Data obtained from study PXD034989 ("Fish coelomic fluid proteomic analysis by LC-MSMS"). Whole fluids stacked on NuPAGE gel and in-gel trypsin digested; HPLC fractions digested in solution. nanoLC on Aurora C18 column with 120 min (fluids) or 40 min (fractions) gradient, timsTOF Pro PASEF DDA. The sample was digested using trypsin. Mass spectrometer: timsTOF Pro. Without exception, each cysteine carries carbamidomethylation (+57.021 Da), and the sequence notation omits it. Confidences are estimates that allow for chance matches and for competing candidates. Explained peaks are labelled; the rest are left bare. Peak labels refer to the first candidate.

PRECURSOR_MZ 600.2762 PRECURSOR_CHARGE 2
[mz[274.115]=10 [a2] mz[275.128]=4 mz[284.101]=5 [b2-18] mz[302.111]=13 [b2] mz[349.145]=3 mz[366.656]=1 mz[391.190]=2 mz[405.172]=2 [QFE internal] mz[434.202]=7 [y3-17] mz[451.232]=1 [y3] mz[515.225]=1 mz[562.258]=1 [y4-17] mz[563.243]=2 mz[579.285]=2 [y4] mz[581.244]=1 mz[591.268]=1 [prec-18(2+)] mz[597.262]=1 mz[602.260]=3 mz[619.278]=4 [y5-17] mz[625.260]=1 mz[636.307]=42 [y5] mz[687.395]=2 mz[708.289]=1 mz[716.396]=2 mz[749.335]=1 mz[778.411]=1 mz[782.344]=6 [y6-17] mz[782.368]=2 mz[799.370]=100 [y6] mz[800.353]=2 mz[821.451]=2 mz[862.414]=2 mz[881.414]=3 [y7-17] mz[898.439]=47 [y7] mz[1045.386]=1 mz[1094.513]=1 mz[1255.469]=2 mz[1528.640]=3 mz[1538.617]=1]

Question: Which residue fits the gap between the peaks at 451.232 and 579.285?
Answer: The gap equals 128.053 and corresponds to glutamine (Q), which has a residue mass of 128.059.

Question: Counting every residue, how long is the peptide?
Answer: Number of residues: 9.

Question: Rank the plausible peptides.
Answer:
1. DWVYGQFER (very strong, 99%)

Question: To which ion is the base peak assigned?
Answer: Peak at m/z 799.370, assigned y6: the last 6 residues (YGQFER), charge 1+.

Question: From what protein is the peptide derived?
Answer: Coagulation factor XIII A chain-like (LOC116066807, A0A8C9XF09, Sander lucioperca), residues 168 to 176 (not unique: other genes encoding it, 5).